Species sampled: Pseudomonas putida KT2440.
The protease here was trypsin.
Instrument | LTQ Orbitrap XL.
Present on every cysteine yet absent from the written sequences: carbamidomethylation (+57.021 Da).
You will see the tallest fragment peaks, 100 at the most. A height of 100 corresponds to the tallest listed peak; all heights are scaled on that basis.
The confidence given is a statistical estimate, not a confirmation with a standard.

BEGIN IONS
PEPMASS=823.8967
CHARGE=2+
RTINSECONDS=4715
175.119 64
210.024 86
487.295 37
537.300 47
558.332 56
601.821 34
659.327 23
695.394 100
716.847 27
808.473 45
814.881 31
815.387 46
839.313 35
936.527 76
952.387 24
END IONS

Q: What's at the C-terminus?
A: Arginine, R.

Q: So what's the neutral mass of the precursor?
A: By the relation M = (m/z − 1.00728) × 2, M is 1645.779 Da.

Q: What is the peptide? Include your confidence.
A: DVDDEHQLHAALQR
Conf.: 0.99

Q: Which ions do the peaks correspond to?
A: 175.119 [y1]; 487.295 [y4]; 537.300 [y9 2+]; 558.332 [y5]; 601.821 [y10 2+]; 659.327 [y11 2+]; 695.394 [y6]; 716.847 [y12 2+]; 808.473 [y7]; 814.881 [p-H2O 2+]; 815.387 [p-NH3 2+]; 839.313 [b7]; 936.527 [y8]; 952.387 [b8]

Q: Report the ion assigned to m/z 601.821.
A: What appears at m/z 601.821 is y10 2+, namely the last 10 residues (EHQLHAALQR), charge 2+.